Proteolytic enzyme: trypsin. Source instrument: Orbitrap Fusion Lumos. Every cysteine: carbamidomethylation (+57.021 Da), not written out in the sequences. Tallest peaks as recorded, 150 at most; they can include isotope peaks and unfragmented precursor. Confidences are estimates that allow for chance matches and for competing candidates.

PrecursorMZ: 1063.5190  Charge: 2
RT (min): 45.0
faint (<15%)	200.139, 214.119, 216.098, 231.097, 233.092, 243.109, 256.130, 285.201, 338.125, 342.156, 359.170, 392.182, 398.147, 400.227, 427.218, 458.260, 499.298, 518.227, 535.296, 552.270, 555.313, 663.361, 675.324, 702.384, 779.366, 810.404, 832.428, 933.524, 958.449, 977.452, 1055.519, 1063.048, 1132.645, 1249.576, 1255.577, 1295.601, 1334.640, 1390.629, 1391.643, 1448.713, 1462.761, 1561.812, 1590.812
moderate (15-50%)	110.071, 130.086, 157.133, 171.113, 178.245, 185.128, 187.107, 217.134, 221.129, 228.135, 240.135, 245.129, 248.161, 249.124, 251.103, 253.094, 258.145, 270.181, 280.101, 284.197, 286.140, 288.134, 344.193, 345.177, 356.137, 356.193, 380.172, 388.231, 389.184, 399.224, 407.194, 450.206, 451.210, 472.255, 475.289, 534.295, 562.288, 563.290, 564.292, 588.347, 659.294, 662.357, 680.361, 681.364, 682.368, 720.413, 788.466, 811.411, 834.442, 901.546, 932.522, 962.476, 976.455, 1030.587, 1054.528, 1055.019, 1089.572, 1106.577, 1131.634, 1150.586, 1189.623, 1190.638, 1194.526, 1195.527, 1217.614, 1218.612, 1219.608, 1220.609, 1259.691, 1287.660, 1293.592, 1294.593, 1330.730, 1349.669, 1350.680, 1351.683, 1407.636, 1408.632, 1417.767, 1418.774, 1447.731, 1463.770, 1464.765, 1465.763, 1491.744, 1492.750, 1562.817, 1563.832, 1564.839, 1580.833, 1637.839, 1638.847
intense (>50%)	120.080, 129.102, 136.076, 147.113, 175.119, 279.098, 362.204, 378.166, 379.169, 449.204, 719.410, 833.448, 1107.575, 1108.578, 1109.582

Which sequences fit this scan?
GTFTEVGFHW(+31.99)VNPFINTK
Assignment confidence: 0.90

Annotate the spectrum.
110.07: H immonium, 120.08: F immonium, 129.10: y1-18, 130.09: y1-17, 147.11: y1, 248.16: y2, 286.14: int EVG, 288.13: b3-18, 342.16: int GFH, 344.19: y3-18, 345.18: y3-17, 359.17: int NPF, 362.20: y3, 378.17: int FTE, 379.17: int FTE+i, 380.17: int FTE+2i, 389.18: b4-18, 407.19: b4, 458.26: y4-17, 472.26: int NPFI, 475.29: y4, 518.23: b5-18, 702.38: y6-17, 719.41: y6, 720.41: y6+i, 833.45: y7, 932.52: y8, 933.52: y8+i, 958.45: b9-18, 976.46: b9, 977.45: b9+i, 1054.53: prec-18^2, 1150.59: y9, 1194.53: b10, 1195.53: b10+i, 1287.66: y10, 1293.59: b11, 1294.59: b11+i, 1295.60: b11+2i, 1407.64: b12, 1408.63: b12+i, 1491.74: y12, 1492.75: y12+i, 1590.81: y13

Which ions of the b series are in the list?
b4, b9, b10, b11 and b12.

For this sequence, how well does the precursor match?
The deviation from the calculated m/z of 1063.5207 is -1.6 ppm.

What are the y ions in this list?
y1, y2, y3, y4, y6, y7, y8, y9, y10, y12 and y13.

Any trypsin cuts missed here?
Zero.